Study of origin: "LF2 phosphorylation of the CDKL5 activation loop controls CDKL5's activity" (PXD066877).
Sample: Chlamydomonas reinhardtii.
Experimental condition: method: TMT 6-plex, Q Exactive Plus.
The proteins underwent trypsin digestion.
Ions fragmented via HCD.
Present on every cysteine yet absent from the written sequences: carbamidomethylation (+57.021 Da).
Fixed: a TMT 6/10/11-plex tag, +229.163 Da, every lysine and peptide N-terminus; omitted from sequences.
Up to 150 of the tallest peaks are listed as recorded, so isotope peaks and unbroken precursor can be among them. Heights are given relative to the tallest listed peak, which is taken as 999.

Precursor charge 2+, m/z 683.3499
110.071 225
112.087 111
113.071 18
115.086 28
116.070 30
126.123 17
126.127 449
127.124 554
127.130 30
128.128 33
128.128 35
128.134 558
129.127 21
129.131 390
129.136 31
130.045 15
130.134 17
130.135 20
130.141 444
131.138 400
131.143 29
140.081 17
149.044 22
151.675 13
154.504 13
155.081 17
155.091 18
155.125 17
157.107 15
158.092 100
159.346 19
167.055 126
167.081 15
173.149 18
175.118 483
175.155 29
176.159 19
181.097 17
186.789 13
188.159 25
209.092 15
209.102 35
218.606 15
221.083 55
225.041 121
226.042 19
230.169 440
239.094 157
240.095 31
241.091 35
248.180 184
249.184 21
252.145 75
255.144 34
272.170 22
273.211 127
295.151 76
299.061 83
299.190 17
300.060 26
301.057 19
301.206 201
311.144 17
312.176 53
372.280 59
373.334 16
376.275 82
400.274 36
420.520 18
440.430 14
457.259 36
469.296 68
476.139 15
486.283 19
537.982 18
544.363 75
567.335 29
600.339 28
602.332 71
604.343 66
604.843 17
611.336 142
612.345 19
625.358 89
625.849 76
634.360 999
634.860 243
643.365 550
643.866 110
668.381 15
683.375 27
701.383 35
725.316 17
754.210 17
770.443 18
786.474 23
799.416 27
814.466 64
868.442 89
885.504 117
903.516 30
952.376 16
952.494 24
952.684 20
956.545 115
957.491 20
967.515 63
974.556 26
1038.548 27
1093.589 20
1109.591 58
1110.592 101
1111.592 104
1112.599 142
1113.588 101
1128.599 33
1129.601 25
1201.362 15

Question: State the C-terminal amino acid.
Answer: R, that is, arginine.

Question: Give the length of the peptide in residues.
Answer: 10 residues in total.

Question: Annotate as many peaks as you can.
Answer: precursor-H3PO4 2+ 634.360, tag reporter 128.134, tag reporter 127.124, y1 175.118, tag reporter 126.127, tag reporter 130.141, cleaved tag 230.169, tag reporter 131.138, tag reporter 129.131, precursor-H3PO4 2+ iso1 634.860, H immonium 110.071, b1 301.206, a1 273.211, b7-H3PO4 885.504, b8-H3PO4 956.545, R-NH3 immonium 112.087, y1-NH3 158.092, y8-H3PO4 868.442, y2-NH3 295.151, b3-H3PO4 469.296, b6-H3PO4 814.466, y9-H3PO4 967.515, a2 372.280, y2 312.176, b2 400.274, AH internal 209.102, b5-H3PO4 701.383, tag reporter 128.128, tag reporter 128.128, tag reporter 129.136, tag reporter 127.130, tag reporter 131.143, y5 567.335, b4-H3PO4 600.339, y7 799.416, tag reporter 129.127, tag reporter 130.135, b9-H3PO4 1093.589, tag reporter 130.134, tag reporter 126.123, y1-H2O 157.107, y6 668.381

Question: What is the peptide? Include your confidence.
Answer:
1. AVS(+79.97)MTLAAHR [firm]

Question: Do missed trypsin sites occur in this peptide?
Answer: No missed sites.

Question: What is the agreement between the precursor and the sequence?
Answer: Compared with the calculated m/z (683.3492), the error amounts to +1.0 ppm.